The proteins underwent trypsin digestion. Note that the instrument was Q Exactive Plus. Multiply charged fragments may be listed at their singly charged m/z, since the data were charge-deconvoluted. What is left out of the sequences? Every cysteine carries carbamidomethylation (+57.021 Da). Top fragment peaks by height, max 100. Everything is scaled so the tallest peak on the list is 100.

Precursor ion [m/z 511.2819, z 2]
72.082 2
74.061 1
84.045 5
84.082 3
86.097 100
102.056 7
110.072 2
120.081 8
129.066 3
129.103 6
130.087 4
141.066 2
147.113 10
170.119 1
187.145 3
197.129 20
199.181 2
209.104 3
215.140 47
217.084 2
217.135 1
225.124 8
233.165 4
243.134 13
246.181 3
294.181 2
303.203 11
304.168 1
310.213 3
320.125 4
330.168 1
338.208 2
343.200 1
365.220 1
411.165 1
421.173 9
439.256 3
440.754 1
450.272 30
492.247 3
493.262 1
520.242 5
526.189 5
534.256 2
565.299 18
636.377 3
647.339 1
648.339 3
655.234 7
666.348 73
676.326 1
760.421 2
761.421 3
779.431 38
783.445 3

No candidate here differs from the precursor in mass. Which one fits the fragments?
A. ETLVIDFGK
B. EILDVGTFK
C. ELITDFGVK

Answer C: ELITDFGVK.

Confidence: 99%
Ions assigned: 72.082 -> immonium V, 74.061 -> immonium T, 84.045 -> immonium E-H2O, 84.082 -> immonium K-NH3, 86.097 -> immonium L/I, 102.056 -> a1+, 120.081 -> immonium F, 129.103 -> y1-H2O+, 130.087 -> y1-NH3+, 147.113 -> y1+, 215.140 -> a2+, 217.084 -> int. TD, 225.124 -> b2-H2O+, 243.134 -> b2+, 246.181 -> y2+, 303.203 -> y3+, 304.168 -> int. FGV, 320.125 -> int. DFG, 330.168 -> int. ITD, 338.208 -> b3-H2O+, 421.173 -> int. TDFG, 439.256 -> b4-H2O+, 450.272 -> y4+, 565.299 -> y5+, 648.339 -> y6-H2O+, 666.348 -> y6+, 761.421 -> y7-H2O+, 779.431 -> y7+